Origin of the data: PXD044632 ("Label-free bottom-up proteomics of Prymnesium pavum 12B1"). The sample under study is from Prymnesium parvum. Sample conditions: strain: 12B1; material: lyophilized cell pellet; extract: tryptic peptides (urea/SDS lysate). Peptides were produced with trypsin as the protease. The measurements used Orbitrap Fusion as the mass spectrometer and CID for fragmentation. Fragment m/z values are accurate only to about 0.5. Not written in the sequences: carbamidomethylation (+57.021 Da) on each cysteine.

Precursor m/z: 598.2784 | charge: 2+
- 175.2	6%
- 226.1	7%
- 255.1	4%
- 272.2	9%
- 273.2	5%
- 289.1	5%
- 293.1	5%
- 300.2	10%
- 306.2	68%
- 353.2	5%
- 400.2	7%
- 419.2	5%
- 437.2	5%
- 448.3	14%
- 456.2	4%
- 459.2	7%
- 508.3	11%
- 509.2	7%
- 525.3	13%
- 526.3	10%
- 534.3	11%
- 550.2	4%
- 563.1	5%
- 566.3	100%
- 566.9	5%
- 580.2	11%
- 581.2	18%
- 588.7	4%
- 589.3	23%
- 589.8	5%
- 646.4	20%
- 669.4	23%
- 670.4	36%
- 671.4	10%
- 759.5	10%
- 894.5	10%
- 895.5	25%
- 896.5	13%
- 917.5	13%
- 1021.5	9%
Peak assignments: 646.4 y6 | 917.5 y9 | 759.5 y7 | 1021.5 b10 | 272.2 y2-H2O | 400.2 y3-H2O | 459.2 y9++ | 175.2 y1 | 437.2 b4 | 419.2 b4-H2O | 550.2 b5
Rank 1: M(ox)MSALGGNKDR (prob. 0.65); or MM(ox)SALGGNKDR (prob. 0.35)
Protein match: Uncharacterized protein (AB1Y20_008974, A0AB34K2I1)